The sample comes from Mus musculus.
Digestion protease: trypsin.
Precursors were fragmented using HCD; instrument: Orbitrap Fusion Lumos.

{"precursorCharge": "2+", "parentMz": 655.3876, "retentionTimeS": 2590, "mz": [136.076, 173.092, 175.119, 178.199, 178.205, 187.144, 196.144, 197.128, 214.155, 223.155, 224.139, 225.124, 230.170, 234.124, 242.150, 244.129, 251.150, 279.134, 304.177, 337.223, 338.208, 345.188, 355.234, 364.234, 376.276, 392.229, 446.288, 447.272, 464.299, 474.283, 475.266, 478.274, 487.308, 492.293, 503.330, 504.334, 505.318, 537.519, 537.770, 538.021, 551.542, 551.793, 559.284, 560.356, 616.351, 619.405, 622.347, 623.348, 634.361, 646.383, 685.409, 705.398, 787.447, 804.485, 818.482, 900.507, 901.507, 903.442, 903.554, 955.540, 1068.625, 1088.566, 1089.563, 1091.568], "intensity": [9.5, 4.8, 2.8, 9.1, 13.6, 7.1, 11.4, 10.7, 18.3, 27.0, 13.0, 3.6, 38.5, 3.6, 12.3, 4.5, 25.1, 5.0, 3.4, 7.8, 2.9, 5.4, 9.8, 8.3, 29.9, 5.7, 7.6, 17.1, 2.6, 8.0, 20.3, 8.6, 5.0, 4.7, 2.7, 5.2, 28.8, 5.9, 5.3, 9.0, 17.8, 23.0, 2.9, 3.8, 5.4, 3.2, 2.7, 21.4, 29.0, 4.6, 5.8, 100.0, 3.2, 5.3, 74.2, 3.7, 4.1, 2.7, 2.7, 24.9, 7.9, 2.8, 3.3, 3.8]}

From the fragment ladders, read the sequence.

The precursor m/z of 655.3876 at charge 2+ translates to a neutral mass of 1308.761 Da.

From a start of water plus a proton (19.018), the y ions read from the C-terminal end:
y1 376.276: +357.258 = K(+229.16)
y2 505.318: +129.042 = E
y3 634.361: +129.043 = E
y4 705.398: +71.037 = A
y5 818.482: +113.084 = L/I
y6 955.540: +137.058 = H
y7 1068.625: +113.085 = L/I
From the last y ion to the whole peptide (MH+): 241.14 = a gap (could be L/I + Q, in either order)

The b series goes from the N-terminus, and its starting value is a proton (1.007):
b2 242.150: +241.143 = a gap (could be L/I + Q, in either order)
b3 355.234: +113.084 = L/I
b4 492.293: +137.059 = H

Combined: (241.143 Da)LHLAEEK(tmt). These steps give only the mass of each gap. I and L are not distinguished.

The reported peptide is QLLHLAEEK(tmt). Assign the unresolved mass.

- QL: calculated 241.143, observed 241.143
Its calculated mass is 1308.760 Da, and the precursor gives 1308.761.

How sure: near certain
Fragment ions:
214.155: a2
223.155: int LH-CO
224.139: b2-H2O
225.124: b2-NH3
230.170: tag ion
242.150: b2
251.150: int LH
337.223: b3-H2O
338.208: b3-NH3
355.234: b3
364.234: int LLH
376.276: y1
464.299: a4
474.283: b4-H2O
475.266: b4-NH3
478.274: y6++
487.308: y2-H2O
492.293: b4
505.318: y2
616.351: y3-H2O
634.361: y3
646.383: p-H2O++
705.398: y4
787.447: b7-H2O
818.482: y5
955.540: y6
1068.625: y7